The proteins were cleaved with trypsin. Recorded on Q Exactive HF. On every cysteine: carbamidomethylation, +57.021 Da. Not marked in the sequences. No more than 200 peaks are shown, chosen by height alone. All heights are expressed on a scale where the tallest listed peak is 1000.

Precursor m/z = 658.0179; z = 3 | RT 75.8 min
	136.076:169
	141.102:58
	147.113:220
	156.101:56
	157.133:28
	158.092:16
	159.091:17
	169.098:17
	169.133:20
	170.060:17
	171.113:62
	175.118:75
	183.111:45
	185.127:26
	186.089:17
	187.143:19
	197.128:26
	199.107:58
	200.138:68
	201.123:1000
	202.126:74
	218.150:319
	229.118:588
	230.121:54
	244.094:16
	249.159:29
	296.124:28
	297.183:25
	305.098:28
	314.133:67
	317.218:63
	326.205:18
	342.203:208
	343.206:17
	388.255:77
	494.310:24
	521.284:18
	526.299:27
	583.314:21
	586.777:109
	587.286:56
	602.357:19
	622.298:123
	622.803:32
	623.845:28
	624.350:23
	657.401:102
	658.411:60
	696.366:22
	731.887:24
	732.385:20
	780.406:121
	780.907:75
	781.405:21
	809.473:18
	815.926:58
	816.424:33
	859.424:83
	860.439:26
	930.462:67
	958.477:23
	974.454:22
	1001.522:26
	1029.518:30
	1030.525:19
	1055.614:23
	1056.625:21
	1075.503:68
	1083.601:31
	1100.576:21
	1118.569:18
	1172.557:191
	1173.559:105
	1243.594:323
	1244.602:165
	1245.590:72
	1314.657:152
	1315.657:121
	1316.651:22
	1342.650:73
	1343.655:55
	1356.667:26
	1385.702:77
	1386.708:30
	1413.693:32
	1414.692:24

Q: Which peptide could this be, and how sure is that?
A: DLLAPTDYPRLDVDAVAK
Match confidence: very high, 99%

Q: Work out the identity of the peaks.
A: immonium Y (136.08), AP-CO internal (141.10), y1 (147.11), LA-CO internal (157.13), AP internal (169.10), AV internal (171.11), LA internal (185.13), PT internal (199.11), y2-H2O (200.14), a2 (201.12), a2 M+1 (202.13), y2 (218.15), b2 (229.12), b2 M+1 (230.12), PTD-H2O internal (296.12), PTD internal (314.13), y3 (317.22), b3 (342.20), b3 M+1 (343.21), y4 (388.26), y11++ (623.85), y11++ M+1 (624.35), PRLDVD internal (696.37), y13++ (731.89), y13++ M+1 (732.39), y14++ (780.41), y14++ M+1 (780.91), y14++ M+2 (781.41), y15++ (815.93), y15++ M+1 (816.42)

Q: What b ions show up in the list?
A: b2 and b3.

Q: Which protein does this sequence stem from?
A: Trimethylamine monooxygenase (SAMN04488557_1893, A0A1I7NF14, Hyphomicrobium facile), residues 378 to 395.